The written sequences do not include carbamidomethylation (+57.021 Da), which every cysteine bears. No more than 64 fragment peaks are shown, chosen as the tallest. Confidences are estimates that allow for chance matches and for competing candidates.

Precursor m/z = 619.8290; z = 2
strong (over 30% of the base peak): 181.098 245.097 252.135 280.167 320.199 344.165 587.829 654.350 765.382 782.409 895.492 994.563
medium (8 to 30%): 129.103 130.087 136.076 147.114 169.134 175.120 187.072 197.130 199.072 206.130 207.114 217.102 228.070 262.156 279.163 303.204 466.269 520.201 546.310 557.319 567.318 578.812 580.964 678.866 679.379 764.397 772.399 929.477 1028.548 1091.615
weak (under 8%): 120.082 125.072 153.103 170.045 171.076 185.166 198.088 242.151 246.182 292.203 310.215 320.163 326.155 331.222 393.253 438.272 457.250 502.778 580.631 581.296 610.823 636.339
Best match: M[Oxidation]PVIQSTYGVK
Confidence: 99%
Molecular formula: C55H91N13O17S; Theoretical neutral mass: 1237.6377 Da; Precursor mass error: +4.7 ppm; Explained intensity: 72%; Cleavages seen: 10 of 10; Protein: Transcription factor SOX-5 (SOX5, P35711); Location: 706-716; Observed mass: 1237.643 Da; Residues whose order the peaks leave open: none
Identified fragments: 147.114: y1 +K, 246.182: y2 +V, 303.204: y3 +G, 466.269: y4 +Y, 567.318: y5 +T, 654.350: y6 +S, 782.409: y7 +Q, 895.492: y8 +I, 994.563: y9 +V, 1091.615: y10 +P, 546.310: y10++, 245.097: b2 +M[Oxidation]P, 344.165: b3 +V, 457.250: b4 +I, 129.103: y1-H2O, 130.087: y1-NH3, 636.339: y6-H2O, 764.397: y7-H2O, 765.382: y7-NH3, 181.098: b2-CH4SO, 280.167: b3-CH4SO, 326.155: b3-H2O, 393.253: b4-CH4SO, 929.477: b9-CH4SO, 1028.548: b10-CH4SO, 217.102: a2, 587.829: precursor-CH4SO++, 610.823: precursor-H2O++, 169.134: internal PV-CO, 197.130: internal PV, 242.151: internal IQ, 310.215: internal PVI, 320.163: internal YGV, 438.272: internal PVIQ, 136.076: imm Y

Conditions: Species of origin: Homo sapiens. Frag. method: HCD.